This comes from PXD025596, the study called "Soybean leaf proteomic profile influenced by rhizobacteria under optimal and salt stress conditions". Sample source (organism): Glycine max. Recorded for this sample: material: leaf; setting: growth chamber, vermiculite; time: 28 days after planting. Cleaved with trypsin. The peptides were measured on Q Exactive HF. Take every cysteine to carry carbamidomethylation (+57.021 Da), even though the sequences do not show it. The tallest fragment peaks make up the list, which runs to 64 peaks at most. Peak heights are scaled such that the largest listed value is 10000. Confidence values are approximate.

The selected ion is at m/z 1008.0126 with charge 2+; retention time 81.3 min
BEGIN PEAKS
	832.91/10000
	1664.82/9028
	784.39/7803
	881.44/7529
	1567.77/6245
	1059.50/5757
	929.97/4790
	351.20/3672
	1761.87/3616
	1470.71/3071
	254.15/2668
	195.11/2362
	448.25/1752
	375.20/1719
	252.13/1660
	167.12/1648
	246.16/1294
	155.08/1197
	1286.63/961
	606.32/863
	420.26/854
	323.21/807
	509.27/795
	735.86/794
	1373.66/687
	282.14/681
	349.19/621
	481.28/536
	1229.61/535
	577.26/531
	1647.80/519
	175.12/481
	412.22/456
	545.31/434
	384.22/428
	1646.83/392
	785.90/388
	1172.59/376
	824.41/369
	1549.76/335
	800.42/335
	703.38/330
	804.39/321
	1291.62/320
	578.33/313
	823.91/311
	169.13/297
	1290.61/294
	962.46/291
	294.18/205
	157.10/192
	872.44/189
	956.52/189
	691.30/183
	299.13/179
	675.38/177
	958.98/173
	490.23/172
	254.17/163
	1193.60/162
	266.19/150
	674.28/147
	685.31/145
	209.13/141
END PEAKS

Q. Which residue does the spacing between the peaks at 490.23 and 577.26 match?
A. The residue matching the gap of 87.03 is serine (S), residue mass 87.03.

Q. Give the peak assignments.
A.
GP internal 155.08
b2+ 157.10
PP-CO internal 167.12
y1+ 175.12
PP internal 195.11
y2+ 246.16
GPP internal 252.13
b3+ 254.15
PPS internal 282.14
PSGG internal 299.13
a4+ 323.21
GPPP internal 349.19
b4+ 351.20
y3+ 375.20
PSGGL internal 412.22
a5+ 420.26
b5+ 448.25
y4+ 490.23
PPSGGL internal 509.27
b6+ 545.31
y5+ 577.26
y6-NH3+ 674.28
y6+ 691.30
y15++ 735.86
y16++ 784.39
y7+ 804.39
y17-H2O++ 823.91
y17-NH3++ 824.41
y17++ 832.91
y18-H2O++ 872.44
y18++ 881.44
y19++ 929.97
b11+ 956.52
y9+ 962.46
y10+ 1059.50
y11+ 1172.59
y12+ 1229.61
y13+ 1286.63
y14+ 1373.66
y15+ 1470.71
y16-H2O+ 1549.76
y16+ 1567.77
y17-NH3+ 1647.80
y17+ 1664.82
y18+ 1761.87

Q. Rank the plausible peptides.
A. VGPPPPPSGGLPGTLNSDEAR
Match confidence: firm, 99%

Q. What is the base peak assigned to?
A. m/z 832.91: y17++, the last 17 residues (PPPSGGLPGTLNSDEAR), charge 2+.

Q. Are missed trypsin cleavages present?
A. No site was missed.

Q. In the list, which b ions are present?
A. b2, b3, b4, b5, b6 and b11.